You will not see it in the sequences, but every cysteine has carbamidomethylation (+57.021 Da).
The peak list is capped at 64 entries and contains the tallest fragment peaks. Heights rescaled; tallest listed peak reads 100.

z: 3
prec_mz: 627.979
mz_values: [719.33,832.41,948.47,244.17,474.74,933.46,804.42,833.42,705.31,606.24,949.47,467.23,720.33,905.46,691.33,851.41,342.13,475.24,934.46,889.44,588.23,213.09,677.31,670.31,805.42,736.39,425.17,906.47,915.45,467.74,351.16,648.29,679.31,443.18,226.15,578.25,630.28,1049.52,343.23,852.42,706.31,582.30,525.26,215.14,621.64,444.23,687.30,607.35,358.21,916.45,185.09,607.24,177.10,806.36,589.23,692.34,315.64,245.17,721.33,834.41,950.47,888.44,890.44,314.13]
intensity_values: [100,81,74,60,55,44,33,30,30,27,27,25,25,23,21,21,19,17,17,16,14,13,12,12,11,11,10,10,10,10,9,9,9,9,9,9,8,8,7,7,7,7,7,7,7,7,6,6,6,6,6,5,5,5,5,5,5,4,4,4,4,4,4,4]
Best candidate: KINIGNLT[Phospho]DNMLVDNK
Est. probability: 0.98
Theoretical neutral mass: 1880.9067 Da
Bonds covered: 5 of 15
Observed mass: 1880.915 Da
Order not fixed by the main ion series: K1-T8, V13-K16
Ion assignments:
y2-NH3 244.17
y3-H2O 358.21
b8^2 467.74
y8^2 474.74
y4 475.24
b9^2 525.26
b10^2 582.30
y5 588.23
y5 13C 589.23
b11^2 648.29
y6 719.33
y6 13C 720.33
b7-NH3 736.39
y7 833.42
y7 13C 834.41
y8 948.47
y8 13C 949.47
b9 1049.52

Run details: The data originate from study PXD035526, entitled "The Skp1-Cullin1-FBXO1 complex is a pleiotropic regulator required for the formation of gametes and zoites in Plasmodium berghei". The sample originates from Plasmodium berghei anka. The study examines the role of the SKP1/Cullin1/FBXO1 E3 ubiquitin ligase complex across Plasmodium berghei development. These runs are anti-HA co-immunoprecipitations of HA-tagged complex components (for example RBX1, SKP1, FBXO1, FBXL2, CDPK1) from purified gametocytes or ookinetes, compared with untagged wild-type controls, to identify interacting proteins. Recorded for this sample: strain: ANKA; extract: anti-HA co-immunoprecipitation. Fragments were measured at unit resolution, so match them within 0.5 m/z.